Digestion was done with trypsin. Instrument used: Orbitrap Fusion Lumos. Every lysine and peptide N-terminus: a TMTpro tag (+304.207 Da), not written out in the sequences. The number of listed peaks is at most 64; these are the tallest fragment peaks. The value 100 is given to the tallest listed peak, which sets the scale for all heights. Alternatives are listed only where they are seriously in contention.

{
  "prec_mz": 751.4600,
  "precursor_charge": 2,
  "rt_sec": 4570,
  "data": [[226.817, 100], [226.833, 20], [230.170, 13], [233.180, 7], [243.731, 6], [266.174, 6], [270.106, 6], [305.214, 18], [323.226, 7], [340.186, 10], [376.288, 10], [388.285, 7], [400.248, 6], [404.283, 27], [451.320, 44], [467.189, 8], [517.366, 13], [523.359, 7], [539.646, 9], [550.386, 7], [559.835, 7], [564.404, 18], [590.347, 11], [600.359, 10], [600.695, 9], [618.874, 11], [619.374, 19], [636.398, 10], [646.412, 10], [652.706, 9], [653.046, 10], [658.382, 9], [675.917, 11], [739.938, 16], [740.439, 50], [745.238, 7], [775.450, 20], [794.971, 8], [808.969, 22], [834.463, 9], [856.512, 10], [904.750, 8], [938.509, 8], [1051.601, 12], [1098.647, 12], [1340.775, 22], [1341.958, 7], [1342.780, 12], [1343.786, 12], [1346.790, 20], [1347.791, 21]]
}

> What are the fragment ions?
451.320 is y1 | 564.404 is y2 | 856.512 is y4 | 1098.647 is y6 | 404.283 is b1 | 517.366 is b2 | 646.412 is b3 | 775.450 is b4 | 938.509 is b5 | 1051.601 is b6 | 376.288 is a1 | 305.214 is whole tag

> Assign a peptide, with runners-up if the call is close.
VIEEYLK
Confidence: 99%
Could also be: -

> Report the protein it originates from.
Uncharacterized protein (B9G79_15075, A0A1Z3NDL5), residues 120 to 126.

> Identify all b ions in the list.
b1, b2, b3, b4, b5 and b6.